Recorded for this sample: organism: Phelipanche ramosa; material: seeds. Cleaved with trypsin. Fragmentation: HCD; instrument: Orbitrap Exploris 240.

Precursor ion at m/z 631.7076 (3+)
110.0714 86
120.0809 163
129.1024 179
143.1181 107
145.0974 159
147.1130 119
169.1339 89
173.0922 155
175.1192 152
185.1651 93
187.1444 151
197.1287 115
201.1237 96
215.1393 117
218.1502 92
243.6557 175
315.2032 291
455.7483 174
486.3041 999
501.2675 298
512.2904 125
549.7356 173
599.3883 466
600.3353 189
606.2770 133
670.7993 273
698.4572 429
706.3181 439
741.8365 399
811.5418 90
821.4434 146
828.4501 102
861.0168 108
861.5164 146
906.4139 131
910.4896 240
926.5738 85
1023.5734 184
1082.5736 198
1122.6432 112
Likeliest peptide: ATVPLKDELDIVIPTIR [90%]
Molecular formula: C86H149N21O26
Matched intensity: 40%
Cleavages seen: 7 of 16
What each peak is: 486.3041 -> y4, 599.3883 -> y5, 698.4572 -> y6, 1082.5736 -> b10, 243.6557 -> y4²⁺, 145.0974 -> a2, 173.0922 -> b2, 175.1192 -> y1, 861.5164 -> y15²⁺ iso1, 861.0168 -> y15²⁺, 811.5418 -> y7, 926.5738 -> y8
Likely also present: TDREDVHMNIEAALTDLVGEPAK, charge 4, m/z 631.82; its peaks: 147.1130 -> y1, 218.1502 -> y2, 315.2032 -> y3, 501.2675 -> y5, 600.3353 -> y6, 828.4501 -> y8